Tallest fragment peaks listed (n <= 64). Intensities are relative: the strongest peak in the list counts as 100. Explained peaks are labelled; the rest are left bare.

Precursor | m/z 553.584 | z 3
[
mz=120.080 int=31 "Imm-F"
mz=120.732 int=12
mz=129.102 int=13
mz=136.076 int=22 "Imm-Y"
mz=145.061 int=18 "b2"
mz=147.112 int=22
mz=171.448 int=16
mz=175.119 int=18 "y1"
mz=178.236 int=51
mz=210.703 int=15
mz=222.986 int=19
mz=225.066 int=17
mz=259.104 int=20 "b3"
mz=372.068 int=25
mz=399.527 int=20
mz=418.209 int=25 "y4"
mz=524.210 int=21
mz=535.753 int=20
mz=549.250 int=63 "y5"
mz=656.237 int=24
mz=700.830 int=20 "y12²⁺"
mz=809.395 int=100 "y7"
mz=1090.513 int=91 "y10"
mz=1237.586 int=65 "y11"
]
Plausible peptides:
* SGNYFGSHFIMGGER, probability 0.99
Molecular formula: C73H103N21O22S
Bond coverage: 8 of 14
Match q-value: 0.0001
Source protein: RING-type E3 ubiquitin transferase (LOC118266862, A0A2H1WLS1)
Location: 29-43
Order not shown by the fragments: S1-G2, G6-H8, F9-I10, G12-E14

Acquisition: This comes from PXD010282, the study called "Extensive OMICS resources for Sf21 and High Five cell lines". The study's record names Spodoptera frugiperda and Trichoplusia ni. The sample: strain: High Five; material: cells; extract: tryptic peptides, high pH reversed-phase prefractionated; method: MaxQuant Andromeda peak list, HCD FTMS. The proteins had been digested by trypsin. Peaks come from MaxQuant's processed lists, in which most multiply charged fragments are given as 1+.